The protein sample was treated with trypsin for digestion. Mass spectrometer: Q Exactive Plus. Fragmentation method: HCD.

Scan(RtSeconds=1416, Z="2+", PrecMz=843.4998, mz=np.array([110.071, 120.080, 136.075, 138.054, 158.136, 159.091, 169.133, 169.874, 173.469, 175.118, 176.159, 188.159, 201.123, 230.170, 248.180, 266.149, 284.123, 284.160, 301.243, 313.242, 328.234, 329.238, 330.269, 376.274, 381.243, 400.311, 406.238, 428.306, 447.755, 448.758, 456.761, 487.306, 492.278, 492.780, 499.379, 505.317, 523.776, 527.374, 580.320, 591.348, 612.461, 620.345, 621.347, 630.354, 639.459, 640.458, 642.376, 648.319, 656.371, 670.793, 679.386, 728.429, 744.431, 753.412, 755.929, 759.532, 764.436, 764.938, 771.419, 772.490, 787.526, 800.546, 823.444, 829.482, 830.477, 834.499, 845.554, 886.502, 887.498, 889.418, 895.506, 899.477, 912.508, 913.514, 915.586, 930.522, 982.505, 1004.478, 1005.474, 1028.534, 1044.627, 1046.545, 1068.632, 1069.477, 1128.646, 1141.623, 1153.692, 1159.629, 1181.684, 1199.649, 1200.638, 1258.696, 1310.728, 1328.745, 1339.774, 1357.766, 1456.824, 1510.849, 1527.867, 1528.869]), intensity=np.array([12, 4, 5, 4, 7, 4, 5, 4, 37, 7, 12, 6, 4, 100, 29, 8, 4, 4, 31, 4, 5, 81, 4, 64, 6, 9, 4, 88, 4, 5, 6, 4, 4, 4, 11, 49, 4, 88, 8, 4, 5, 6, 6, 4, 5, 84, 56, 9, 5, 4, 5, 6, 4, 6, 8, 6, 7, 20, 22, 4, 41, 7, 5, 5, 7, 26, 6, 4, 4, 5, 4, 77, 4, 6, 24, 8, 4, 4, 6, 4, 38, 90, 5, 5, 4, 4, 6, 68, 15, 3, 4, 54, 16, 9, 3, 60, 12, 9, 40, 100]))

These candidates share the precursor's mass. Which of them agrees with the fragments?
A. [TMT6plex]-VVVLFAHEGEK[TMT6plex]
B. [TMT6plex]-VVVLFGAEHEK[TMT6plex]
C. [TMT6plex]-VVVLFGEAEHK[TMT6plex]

B - [TMT6plex]-VVVLFGAEHEK[TMT6plex]. Series b and y, matched ions: 18 for A, 22 for B and 17 for C.

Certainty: 99%
Fragment ions:
- y1, 376.274
- y2, 505.317
- y3, 642.376
- y4, 771.419
- y6, 899.477
- y7, 1046.545
- y7^2, 523.776
- y8, 1159.629
- y8^2, 580.320
- y9, 1258.696
- y10, 1357.766
- y10^2, 679.386
- b1, 329.238
- b2, 428.306
- b3, 527.374
- b4, 640.458
- b5, 787.526
- b7, 915.586
- b8, 1044.627
- b9, 1181.684
- b9^2, 591.348
- b10, 1310.728
- y2-18, 487.306
- y4-18, 753.412
- y7-18, 1028.534
- y8-18, 1141.623
- a1, 301.243
- a2, 400.311
- a3, 499.379
- a4, 612.461
- a5, 759.532
- a9, 1153.692
- parent-18^2, 834.499
- imm H, 110.071
- imm F, 120.080
- intact tag, 230.170